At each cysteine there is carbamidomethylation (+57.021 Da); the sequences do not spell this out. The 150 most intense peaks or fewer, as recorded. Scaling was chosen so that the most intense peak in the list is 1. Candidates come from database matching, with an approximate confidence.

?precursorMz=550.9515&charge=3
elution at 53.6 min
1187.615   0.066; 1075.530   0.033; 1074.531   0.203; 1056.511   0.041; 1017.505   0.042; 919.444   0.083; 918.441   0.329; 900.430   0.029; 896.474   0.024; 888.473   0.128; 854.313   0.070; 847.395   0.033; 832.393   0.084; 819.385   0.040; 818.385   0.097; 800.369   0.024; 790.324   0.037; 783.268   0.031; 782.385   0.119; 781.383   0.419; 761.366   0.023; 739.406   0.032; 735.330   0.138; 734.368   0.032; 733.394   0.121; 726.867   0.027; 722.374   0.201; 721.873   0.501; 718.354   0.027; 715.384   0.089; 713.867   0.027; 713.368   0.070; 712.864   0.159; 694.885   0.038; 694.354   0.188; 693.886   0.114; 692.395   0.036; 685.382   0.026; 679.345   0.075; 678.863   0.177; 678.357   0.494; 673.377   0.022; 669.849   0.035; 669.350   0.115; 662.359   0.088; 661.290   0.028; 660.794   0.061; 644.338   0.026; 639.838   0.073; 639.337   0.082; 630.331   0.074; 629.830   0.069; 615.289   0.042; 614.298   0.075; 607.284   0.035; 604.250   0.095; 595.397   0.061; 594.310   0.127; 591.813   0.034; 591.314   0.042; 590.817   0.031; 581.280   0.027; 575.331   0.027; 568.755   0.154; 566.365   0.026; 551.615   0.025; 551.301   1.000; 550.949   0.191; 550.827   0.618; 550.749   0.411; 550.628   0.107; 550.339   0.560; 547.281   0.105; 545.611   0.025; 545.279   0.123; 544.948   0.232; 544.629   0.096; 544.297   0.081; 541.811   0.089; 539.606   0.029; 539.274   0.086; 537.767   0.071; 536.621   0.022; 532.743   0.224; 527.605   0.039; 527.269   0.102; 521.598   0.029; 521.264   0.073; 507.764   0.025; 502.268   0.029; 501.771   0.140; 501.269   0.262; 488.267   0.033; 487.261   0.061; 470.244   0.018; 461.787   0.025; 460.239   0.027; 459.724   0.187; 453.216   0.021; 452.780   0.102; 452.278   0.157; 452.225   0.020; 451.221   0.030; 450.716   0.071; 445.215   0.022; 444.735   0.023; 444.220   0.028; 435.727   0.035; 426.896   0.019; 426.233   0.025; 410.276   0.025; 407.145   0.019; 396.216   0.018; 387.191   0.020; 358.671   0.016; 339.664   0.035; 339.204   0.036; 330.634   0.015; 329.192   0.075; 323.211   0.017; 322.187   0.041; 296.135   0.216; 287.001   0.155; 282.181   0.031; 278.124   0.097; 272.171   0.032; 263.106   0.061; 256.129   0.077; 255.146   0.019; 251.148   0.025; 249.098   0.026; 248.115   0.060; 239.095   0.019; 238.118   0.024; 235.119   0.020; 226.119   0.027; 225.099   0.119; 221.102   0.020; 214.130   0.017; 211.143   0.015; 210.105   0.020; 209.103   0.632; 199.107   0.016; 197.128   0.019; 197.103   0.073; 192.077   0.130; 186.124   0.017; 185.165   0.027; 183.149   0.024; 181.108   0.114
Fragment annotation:
547.281 → y5+
694.354 → y6+
781.383 → y7+
918.441 → y8+
459.724 → y8++
1017.505 → y9+
1074.531 → y10+
537.767 → y10++
1187.615 → y11+
594.310 → y11++
629.830 → y12++
678.357 → y13++
721.873 → y14++
527.269 → y15+++
209.103 → b2+
296.135 → b3+
733.394 → b8+
435.727 → b9++
900.430 → y8-H2O+
450.716 → y8-H2O++
1056.511 → y10-H2O+
669.350 → y13-H2O++
712.864 → y14-H2O++
278.124 → b3-H2O+
715.384 → b8-H2O+
470.244 → b10-H2O++
181.108 → a2+
544.948 → parent-H2O+++
550.949 → parent+++
197.103 → internal HS-CO
225.099 → internal HS
238.118 → internal SPA-H2O
256.129 → internal SPA
282.181 → internal PAL
339.204 → internal PALG
575.331 → internal PALGVH
210.105 → b2+ isotope
451.221 → y8-H2O++ isotope
527.605 → y15+++ isotope
545.279 → parent-H2O+++ isotope
545.611 → parent-H2O+++ 2nd isotope
630.331 → y12++ isotope
669.849 → y13-H2O++ isotope
678.863 → y13++ isotope
713.368 → y14-H2O++ isotope
713.867 → y14-H2O++ 2nd isotope
722.374 → y14++ isotope
782.385 → y7+ isotope
919.444 → y8+ isotope
1075.530 → y10+ isotope
Match: AHSPALGVHSFSGVQ(deam)R
Est. probability: 0.99
Elemental formula: C72H111N23O22 | Intensity explained: 46% | Cleavages seen: 11 of 15 | From protein: Anaphase-promoting complex subunit 1 (ANAPC1, Q9H1A4) | Position in protein: 353-368 | Taxon: Homo sapiens | Precursor neutral mass: 1649.833 Da

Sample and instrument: The biological material was derived from Homo sapiens. Conditions of this sample: run type: fraction series; material: cell lysate tryptic digest; method: 2D SCX-RP UHPLC-MS/MS, long gradients; fraction: SCX 500 mM salt step. The protein sample was treated with trypsin for digestion. Fragmentation was carried out by HCD.